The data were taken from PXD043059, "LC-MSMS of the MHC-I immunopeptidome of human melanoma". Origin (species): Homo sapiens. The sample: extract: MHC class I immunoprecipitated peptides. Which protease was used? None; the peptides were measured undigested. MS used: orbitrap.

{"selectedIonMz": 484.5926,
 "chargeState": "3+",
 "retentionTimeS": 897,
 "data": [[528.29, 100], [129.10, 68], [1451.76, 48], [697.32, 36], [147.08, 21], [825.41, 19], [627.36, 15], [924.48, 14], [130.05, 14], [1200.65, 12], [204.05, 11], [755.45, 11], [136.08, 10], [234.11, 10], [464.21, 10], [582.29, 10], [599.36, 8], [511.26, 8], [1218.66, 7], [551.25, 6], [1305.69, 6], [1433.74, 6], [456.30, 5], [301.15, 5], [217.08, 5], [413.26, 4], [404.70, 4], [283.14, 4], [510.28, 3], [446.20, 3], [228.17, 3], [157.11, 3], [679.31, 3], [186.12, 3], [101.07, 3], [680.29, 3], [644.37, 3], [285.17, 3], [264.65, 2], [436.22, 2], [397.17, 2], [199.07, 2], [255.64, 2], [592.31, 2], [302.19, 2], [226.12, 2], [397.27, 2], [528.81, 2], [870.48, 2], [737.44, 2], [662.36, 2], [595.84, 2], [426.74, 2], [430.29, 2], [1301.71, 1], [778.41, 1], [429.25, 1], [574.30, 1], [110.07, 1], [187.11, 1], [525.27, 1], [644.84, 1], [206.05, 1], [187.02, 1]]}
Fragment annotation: 101.07 (Q immonium), 130.05 (y1-NH3), 136.08 (Y immonium), 147.08 (y1), 186.12 (internal GK), 217.08 (y2-NH3), 228.17 (internal VK), 234.11 (y2), 255.64 (b4-H2O^2), 264.65 (b4^2), 285.17 (b2), 301.15 (internal KDG), 397.17 (y3), 404.70 (y7-NH3^2), 413.26 (b3), 426.74 (b7-H2O^2), 429.25 (internal KDGK), 436.22 (internal GKYS), 464.21 (internal DGKY), 510.28 (b4-H2O), 511.26 (b4-NH3), 525.27 (y4), 528.29 (b4), 582.29 (y5), 599.36 (a5), 627.36 (b5), 644.84 (b11-NH3^2), 679.31 (y6-H2O), 680.29 (y6-NH3), 697.32 (y6), 737.44 (b6-H2O), 755.45 (b6), 825.41 (y7), 870.48 (b7), 924.48 (y8), 1200.65 (b10-H2O), 1218.66 (b10), 1305.69 (b11), 1451.76 (parent)
Interpretation: RQKDVKDGKYSQ (secure)
Monoisotopic mass: 1450.7528 Da
Matched intensity: 75%
Cleavages seen: 10 of 11
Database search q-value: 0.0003
From protein: Small ribosomal subunit protein uS13 (RPS18, P62269)
Residues: 86-97
Species: Homo sapiens